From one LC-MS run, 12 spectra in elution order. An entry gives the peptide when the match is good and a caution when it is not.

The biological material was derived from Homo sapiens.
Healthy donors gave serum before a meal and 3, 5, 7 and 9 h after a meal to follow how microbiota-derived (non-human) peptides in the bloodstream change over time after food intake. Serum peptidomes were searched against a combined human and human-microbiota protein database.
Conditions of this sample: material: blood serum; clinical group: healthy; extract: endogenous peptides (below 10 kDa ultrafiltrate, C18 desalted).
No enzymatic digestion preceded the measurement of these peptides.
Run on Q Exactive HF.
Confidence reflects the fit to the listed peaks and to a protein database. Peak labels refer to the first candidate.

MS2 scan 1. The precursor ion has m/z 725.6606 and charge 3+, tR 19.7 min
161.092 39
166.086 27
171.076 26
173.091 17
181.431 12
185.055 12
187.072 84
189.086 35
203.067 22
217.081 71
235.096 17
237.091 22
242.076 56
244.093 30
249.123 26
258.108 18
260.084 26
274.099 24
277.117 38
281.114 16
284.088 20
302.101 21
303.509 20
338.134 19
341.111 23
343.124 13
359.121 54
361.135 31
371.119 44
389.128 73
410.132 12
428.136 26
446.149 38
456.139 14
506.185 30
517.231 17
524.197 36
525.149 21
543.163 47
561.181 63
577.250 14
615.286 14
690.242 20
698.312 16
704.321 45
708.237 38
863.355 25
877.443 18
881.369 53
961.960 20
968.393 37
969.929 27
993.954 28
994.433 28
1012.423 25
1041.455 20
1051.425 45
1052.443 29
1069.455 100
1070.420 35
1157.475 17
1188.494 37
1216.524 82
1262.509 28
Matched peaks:
* 237.091 = y(2) +M(ox)A
* 615.286 = y(5) +SYK
* 993.954 = y(17)^2
* 189.086 = b(2) +ST
* 881.369 = b(8)
* 968.393 = b(9) +S
* 1069.455 = b(10) +T
* 1216.524 = b(11) +F
* 969.929 = b(17)^2
* 173.091 = y(2)-CH4SO
* 171.076 = b(2)-H2O
* 258.108 = b(3)-H2O
* 863.355 = b(8)-H2O
* 1051.425 = b(10)-H2O
* 1052.443 = b(10)-NH3
* 161.092 = a(2)
* 1041.455 = a(10)
* 361.135 = internal GDST
Assignment: STSYNRGDSTFESKSYKM(ox)A
Posterior probability: 90%
Elemental formula: C91H139N25O35S
Precursor mass error: +0.6 ppm
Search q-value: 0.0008
Observed mass: 2173.960 Da

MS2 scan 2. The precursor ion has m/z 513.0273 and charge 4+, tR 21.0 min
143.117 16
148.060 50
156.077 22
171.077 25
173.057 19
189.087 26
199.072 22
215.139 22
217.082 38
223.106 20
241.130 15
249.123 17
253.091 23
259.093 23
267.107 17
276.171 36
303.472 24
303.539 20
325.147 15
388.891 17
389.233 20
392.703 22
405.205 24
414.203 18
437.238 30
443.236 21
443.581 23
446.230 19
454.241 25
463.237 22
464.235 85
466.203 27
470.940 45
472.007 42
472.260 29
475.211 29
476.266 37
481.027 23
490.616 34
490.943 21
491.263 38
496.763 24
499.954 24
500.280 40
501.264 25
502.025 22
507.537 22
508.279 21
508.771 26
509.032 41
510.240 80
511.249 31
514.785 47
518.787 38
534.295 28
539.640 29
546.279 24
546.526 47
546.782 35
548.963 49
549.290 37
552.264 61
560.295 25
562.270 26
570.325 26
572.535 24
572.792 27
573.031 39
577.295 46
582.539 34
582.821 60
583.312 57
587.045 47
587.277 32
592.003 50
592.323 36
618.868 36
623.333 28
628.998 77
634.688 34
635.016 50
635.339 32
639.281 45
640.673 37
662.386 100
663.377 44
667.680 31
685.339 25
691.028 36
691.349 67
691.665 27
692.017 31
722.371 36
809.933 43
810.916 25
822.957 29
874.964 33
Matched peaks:
* 148.060 = y(1) +E
* 405.205 = y(3) +KE
* 552.264 = y(4) +F
* 722.371 = y(6) +GL
* 470.940 = y(11)^3
* 510.240 = b(4)
* 639.281 = b(5) +E
* 518.787 = b(8)^2 +IRK
* 388.891 = b(9)^3 +K
* 499.954 = b(12)^3 +YGL
* 822.957 = b(13)^2 +F
* 548.963 = b(13)^3
* 634.688 = b(15)^3 +KE
* 259.093 = y(2)-H2O
* 241.130 = b(2)-NH3
* 446.230 = b(7)-NH3^2
* 508.771 = p-NH3^4
Assignment: TRHDEIRKKYGLFKEE
Posterior probability: 99%
Elemental formula: C91H145N27O27
Precursor mass error: -0.1 ppm
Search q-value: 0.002
Observed mass: 2048.080 Da

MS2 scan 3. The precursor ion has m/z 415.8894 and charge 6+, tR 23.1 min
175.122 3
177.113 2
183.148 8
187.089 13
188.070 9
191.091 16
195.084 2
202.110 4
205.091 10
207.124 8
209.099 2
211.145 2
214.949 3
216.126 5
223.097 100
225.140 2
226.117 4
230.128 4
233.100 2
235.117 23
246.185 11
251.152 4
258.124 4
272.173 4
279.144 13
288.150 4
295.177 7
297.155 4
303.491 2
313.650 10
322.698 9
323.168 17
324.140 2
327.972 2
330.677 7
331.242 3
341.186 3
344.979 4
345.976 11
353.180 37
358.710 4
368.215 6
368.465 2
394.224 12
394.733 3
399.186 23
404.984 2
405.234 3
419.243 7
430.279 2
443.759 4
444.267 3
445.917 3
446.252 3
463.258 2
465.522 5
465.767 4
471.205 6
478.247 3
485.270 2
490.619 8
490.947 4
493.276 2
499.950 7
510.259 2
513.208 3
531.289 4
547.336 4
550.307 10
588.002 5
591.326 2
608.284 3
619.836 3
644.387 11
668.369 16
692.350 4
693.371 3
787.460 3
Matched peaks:
* 175.122 = y(1) +R
* 272.173 = y(2) +P
* 419.243 = y(3) +F
* 547.336 = y(4) +K
* 644.387 = y(5) +P
* 322.698 = y(5)^2
* 463.258 = y(8)^2 +SGH
* 591.326 = y(10)^2 +KQ
* 619.836 = y(11)^2 +G
* 668.369 = y(12)^2 +P
* 445.917 = y(12)^3
* 550.307 = y(15)^3 +ANK
* 588.002 = y(16)^3 +L
* 258.124 = b(2) +AW
* 513.208 = b(5)-H2O
* 230.128 = a(2)
* 446.252 = y(12)^3 M+1
Assignment: AWGESTPLANKPGKQSGHPKFPR
Posterior probability: 99%
Elemental formula: C112H172N34O31
Precursor mass error: -0.0 ppm
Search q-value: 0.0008
Observed mass: 2489.293 Da

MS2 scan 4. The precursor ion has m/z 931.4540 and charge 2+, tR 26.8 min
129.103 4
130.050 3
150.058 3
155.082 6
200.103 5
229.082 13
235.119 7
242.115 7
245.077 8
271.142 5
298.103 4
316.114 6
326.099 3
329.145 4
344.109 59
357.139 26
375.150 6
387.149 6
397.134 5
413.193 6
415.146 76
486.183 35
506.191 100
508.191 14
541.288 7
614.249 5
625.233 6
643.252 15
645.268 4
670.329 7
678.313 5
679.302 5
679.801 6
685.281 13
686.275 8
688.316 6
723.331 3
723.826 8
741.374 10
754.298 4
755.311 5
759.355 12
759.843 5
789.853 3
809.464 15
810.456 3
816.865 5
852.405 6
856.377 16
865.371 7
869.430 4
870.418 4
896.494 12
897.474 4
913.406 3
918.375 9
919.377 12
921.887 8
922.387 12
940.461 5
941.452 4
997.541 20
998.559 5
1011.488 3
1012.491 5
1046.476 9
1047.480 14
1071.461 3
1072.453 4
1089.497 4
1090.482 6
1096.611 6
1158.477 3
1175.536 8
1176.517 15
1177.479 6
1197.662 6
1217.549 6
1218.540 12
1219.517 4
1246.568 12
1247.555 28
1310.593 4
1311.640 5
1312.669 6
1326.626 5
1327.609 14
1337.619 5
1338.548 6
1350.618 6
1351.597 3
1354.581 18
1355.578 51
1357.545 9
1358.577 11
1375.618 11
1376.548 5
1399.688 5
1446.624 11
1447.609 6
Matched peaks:
* 809.464 = y(8)
* 896.494 = y(9) +S
* 997.541 = y(10) +T
* 1096.611 = y(11) +V
* 1197.662 = y(12) +T
* 1312.669 = y(13) +D
* 865.371 = b(9)
Assignment: GGFNSSDTVTSPQRAGPLA
Posterior probability: 90%
Elemental formula: C78H124N24O29
Precursor mass error: -1.7 ppm
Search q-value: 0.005
Observed mass: 1860.893 Da

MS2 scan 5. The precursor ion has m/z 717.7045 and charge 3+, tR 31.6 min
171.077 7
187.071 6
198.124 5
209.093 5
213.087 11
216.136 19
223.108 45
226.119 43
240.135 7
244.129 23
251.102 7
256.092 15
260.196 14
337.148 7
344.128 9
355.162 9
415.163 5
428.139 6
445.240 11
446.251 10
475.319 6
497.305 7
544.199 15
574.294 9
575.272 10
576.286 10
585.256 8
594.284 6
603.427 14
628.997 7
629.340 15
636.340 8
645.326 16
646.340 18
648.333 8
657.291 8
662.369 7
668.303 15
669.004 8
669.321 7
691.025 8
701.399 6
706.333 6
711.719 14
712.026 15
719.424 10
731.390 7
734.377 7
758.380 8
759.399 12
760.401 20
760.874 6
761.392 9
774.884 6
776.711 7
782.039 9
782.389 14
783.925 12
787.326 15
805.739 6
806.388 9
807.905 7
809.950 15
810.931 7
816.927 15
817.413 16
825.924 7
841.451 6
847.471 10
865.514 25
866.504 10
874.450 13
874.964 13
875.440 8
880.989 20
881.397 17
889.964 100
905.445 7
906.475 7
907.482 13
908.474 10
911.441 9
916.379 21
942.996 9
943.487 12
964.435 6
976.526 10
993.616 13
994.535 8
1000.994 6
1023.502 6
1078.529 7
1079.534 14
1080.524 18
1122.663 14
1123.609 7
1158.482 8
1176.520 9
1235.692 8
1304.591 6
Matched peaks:
* 260.196 = y(2) +LK
* 475.319 = y(4) +SK
* 603.427 = y(5) +K
* 865.514 = y(7) +FD
* 993.616 = y(8) +K
* 497.305 = y(8)^2
* 1122.663 = y(9) +E
* 783.925 = y(13)^2
* 841.451 = y(14)^2 +D
* 889.964 = y(15)^2 +P
* 585.256 = b(5)
* 787.326 = b(7) +MA
* 916.379 = b(8) +E
* 1158.482 = b(10) +IE
* 355.162 = b(3)-H2O
* 712.026 = p-NH3^3
* 344.128 = internal PDM
* 415.163 = internal PDMA
* 657.291 = internal PDMAEI
Assignment: (ac)-SDKPDMAEIEKFDKSKLK
Posterior probability: 99%
Elemental formula: C94H155N23O32S
Precursor mass error: -0.6 ppm
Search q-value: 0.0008
Observed mass: 2150.092 Da

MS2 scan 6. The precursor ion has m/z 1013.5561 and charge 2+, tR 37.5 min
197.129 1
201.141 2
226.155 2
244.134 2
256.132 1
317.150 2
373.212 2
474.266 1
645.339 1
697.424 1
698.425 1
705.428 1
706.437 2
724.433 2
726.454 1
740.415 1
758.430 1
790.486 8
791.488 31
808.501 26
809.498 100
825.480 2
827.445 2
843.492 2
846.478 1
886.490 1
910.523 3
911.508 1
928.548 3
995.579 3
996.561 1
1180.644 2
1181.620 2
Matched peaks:
* 373.212 = y(4)
* 846.478 = y(8)
* 256.132 = b(3) +SPA
* 1180.644 = b(12)
Assignment: SPAPAPKFSPVTPKFTPVAS
Posterior probability: 60%
Observed mass: 2025.098 Da

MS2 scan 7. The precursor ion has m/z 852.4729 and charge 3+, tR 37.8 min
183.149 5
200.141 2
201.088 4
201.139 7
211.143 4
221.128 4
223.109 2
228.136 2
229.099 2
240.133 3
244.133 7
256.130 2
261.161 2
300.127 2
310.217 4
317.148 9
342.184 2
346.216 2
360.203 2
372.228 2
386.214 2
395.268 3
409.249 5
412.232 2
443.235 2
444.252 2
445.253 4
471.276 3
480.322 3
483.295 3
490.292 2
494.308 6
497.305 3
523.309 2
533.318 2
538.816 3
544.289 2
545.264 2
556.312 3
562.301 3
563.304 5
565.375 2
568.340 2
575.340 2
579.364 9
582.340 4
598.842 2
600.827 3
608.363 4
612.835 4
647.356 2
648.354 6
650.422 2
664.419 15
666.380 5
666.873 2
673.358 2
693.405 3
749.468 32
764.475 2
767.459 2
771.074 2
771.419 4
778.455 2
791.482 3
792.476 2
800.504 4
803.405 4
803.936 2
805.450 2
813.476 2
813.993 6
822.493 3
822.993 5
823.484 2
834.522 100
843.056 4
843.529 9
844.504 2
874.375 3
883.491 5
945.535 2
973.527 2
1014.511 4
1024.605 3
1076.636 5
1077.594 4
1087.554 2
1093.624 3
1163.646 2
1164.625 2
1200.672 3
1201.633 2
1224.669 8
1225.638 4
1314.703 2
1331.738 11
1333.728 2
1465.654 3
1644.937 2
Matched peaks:
* 666.380 = y(6)
* 490.292 = y(9)^2 +QKG
* 1076.636 = y(10) +P
* 538.816 = y(10)^2
* 1163.646 = y(11) +S
* 582.340 = y(11)^2
* 1331.738 = y(13) +PA
* 201.088 = b(2) +AE
* 545.264 = b(5) +EKS
* 673.358 = b(6) +K
* 883.491 = b(8) +PI
* 1093.624 = b(10) +PI
* 1224.669 = b(11) +M
* 612.835 = b(11)^2
* 1314.703 = y(13)-NH3
Assignment: AEEKSKPIPIMPASPQKGHAVNLL
Posterior probability: 90%
Elemental formula: C114H191N31O33S
Precursor mass error: +1.1 ppm
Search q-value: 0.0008
Observed mass: 2554.397 Da

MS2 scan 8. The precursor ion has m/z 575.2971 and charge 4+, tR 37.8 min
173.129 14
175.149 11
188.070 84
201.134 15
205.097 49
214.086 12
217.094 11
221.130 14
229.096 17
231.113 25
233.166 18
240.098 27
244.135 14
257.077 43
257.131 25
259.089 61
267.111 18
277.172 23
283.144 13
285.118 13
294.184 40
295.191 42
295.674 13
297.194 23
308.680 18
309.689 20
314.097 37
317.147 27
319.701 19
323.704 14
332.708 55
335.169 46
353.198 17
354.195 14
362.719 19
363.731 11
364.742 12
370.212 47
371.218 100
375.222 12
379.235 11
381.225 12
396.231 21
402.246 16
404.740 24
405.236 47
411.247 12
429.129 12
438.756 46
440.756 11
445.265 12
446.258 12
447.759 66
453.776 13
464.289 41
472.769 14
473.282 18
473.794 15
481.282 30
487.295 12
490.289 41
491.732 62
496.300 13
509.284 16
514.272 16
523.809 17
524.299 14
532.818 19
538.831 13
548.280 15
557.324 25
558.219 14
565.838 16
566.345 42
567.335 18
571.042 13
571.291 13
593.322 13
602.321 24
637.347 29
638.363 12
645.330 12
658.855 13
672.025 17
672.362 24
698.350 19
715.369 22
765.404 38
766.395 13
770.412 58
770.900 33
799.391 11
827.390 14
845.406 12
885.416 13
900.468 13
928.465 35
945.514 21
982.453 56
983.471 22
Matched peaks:
* 285.118 = y(2) +EH
* 335.169 = y(5)^2 +LRD
* 885.416 = y(7) +SE
* 982.453 = y(8) +P
* 491.732 = y(8)^2
* 548.280 = y(9)^2 +L
* 381.225 = b(3) +(pyro)-QIR
* 509.284 = b(4) +Q
* 637.347 = b(5) +Q
* 765.404 = b(6) +Q
* 928.465 = b(7) +Y
* 602.321 = b(9)^2 +KF
* 658.855 = b(10)^2 +L
* 672.025 = b(16)^3
* 267.111 = y(2)-H2O
* 593.322 = b(9)-H2O^2
* 900.468 = a(7)
* 571.042 = p-NH3^4
* 571.291 = p-NH3^4 M+1
* 672.362 = b(16)^3 M+1
Assignment: (pyro)-QIRQQQYKFLPSELRDEH
Posterior probability: 99%
Elemental formula: C102H156N30O31
Precursor mass error: +1.7 ppm
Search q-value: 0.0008
Observed mass: 2297.159 Da

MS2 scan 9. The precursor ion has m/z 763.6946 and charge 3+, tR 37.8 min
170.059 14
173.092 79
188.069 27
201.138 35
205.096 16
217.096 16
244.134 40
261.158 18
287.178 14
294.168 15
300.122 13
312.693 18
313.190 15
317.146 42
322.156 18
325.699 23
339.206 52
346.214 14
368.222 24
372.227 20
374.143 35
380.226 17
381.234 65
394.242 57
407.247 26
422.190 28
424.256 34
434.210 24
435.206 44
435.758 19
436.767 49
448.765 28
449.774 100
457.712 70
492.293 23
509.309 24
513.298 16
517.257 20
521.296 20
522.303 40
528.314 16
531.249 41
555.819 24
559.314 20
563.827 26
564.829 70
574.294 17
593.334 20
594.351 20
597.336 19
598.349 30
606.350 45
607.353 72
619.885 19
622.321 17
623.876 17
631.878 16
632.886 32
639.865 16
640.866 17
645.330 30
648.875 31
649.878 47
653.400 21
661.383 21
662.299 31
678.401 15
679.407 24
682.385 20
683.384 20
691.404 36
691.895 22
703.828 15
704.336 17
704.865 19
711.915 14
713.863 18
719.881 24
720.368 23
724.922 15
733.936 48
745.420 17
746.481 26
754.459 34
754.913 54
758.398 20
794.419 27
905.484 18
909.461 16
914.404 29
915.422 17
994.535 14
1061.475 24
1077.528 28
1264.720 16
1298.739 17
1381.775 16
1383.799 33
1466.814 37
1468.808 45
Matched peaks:
* 173.092 = y(2) +PG
* 794.419 = y(8)
* 294.168 = b(2) +HR
* 322.156 = b(5)^2 +HPD
* 422.190 = b(7)^2 +EA
* 457.712 = b(8)^2 +A
* 1061.475 = b(9) +F
* 531.249 = b(9)^2
* 662.299 = b(11)^2 +FD
* 703.828 = b(12)-H2O^2
* 704.336 = b(12)-H2O^2 M+1
Assignment: HRHPDEAAFFDTASTGKTFPG
Posterior probability: 90%
Elemental formula: C102H145N29O32
Precursor mass error: +0.4 ppm
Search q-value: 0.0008
Observed mass: 2288.062 Da

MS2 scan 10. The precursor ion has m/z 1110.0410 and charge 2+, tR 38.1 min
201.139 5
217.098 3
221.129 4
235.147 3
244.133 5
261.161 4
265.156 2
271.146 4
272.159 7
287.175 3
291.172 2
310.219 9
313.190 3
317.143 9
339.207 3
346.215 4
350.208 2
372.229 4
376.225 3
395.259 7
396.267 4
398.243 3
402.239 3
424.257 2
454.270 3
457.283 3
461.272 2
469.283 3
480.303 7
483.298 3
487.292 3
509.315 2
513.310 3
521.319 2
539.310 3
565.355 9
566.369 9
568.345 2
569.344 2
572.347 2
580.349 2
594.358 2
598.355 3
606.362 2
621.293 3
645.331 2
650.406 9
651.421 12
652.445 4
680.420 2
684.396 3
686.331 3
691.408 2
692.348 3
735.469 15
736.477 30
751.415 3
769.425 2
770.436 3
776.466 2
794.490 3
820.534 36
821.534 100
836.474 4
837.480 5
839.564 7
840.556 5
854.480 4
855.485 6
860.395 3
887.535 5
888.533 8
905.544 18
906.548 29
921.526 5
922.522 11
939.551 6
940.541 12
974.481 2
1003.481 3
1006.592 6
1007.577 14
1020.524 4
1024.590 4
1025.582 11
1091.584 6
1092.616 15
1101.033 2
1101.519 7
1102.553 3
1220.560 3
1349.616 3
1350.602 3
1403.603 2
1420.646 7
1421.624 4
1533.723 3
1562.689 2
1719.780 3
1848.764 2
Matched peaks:
* 621.293 = y(6)
* 1020.524 = y(10)
* 1220.560 = y(12) +EA
* 1349.616 = y(13) +E
* 1420.646 = y(14) +A
* 1533.723 = y(15) +I
* 1719.780 = y(17) +GE
* 860.395 = y(17)^2
* 974.481 = y(19)^2 +VE
* 272.159 = b(3) +SAL
* 686.331 = b(7)
* 1003.481 = y(10)-NH3
* 1403.603 = y(14)-NH3
* 1101.033 = p-H2O^2
* 1101.519 = p-NH3^2
Assignment: SALVEGEIAEEAAEKATSRGSN
Posterior probability: 90%
Elemental formula: C90H151N27O38
Precursor mass error: -1.8 ppm
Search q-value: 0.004
Observed mass: 2218.067 Da

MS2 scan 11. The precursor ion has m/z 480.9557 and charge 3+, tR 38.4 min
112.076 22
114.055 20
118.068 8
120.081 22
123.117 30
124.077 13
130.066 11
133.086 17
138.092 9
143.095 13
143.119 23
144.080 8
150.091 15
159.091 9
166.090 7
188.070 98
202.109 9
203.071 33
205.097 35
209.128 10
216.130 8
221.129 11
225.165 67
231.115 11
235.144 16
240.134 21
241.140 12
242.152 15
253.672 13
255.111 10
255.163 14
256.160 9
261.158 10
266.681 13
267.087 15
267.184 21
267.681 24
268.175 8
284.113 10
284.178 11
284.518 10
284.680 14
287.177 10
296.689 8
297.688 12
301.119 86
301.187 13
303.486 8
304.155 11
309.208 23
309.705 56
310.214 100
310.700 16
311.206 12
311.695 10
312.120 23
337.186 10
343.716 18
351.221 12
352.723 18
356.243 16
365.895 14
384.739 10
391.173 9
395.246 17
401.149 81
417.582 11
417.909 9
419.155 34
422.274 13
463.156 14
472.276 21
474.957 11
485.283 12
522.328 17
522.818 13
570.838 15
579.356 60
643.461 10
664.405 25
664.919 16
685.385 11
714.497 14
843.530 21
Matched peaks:
* 643.461 = y(5)
* 714.497 = y(6) +A
* 843.530 = y(7) +E
* 422.274 = y(7)^2
* 522.328 = y(9)^2 +SL
* 579.356 = y(10)^2 +N
* 664.405 = y(12)^2 +GL
* 114.055 = b(1) +(ac)-A
* 570.838 = y(10)-NH3^2
* 474.957 = p-H2O^3
Assignment: (ac)-AGLNSLEAVKRKI
Posterior probability: 90%
Elemental formula: C63H113N19O19
Precursor mass error: -0.5 ppm
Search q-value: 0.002
Observed mass: 1439.845 Da

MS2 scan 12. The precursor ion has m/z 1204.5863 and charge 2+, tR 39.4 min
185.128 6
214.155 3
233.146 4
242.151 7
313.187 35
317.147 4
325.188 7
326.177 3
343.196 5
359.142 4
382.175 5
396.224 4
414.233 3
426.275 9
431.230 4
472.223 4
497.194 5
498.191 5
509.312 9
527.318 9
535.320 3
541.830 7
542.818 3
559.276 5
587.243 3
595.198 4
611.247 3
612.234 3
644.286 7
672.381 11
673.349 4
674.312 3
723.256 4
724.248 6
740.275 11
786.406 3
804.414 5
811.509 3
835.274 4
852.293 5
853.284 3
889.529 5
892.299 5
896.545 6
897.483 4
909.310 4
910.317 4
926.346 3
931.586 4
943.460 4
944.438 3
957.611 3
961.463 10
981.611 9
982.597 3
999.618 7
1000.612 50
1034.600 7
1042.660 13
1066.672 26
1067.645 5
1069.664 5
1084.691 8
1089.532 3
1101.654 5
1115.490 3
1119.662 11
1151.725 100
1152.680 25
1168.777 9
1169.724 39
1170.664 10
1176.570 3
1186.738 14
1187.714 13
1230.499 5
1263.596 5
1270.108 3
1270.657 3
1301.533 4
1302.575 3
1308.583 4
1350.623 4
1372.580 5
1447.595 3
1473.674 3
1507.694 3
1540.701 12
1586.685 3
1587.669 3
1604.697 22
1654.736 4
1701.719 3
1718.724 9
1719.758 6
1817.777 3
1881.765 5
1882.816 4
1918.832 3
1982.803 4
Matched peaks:
* 233.146 = y(2) +TL
* 961.463 = y(9)
* 1507.694 = y(14)
* 185.128 = b(2) +AI
* 313.187 = b(3) +Q
* 426.275 = b(4) +L
* 527.318 = b(5) +T
* 804.414 = b(7) +YN
* 943.460 = y(9)-H2O
* 944.438 = y(9)-NH3
* 509.312 = b(5)-H2O
* 673.349 = b(6)-NH3
* 786.406 = b(7)-H2O
* 1302.575 = b(12)-NH3
Assignment: AIQLTYNPDESSKPNM(ox)IDAATL
Posterior probability: 90%
Elemental formula: C103H166N26O38S
Precursor mass error: +0.1 ppm
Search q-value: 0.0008
Observed mass: 2407.158 Da